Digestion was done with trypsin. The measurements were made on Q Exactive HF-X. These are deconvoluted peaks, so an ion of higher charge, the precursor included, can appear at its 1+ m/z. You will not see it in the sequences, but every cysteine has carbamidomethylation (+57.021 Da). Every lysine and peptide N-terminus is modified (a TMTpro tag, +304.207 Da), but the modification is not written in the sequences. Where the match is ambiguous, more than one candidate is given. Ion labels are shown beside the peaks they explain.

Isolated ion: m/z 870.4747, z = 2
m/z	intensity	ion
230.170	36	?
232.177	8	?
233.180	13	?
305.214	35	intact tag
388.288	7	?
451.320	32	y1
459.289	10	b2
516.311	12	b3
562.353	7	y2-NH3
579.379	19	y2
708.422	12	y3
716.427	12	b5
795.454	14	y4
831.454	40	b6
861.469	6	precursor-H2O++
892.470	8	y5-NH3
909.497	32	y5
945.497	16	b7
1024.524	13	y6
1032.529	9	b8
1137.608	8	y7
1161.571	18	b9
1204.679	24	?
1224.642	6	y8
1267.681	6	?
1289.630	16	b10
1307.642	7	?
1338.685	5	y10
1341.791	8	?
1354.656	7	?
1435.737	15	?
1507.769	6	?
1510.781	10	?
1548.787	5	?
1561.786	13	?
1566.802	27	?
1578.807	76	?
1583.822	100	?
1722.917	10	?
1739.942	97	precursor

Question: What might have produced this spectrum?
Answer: PGGSLDNSEQK
Chance of being right: 99%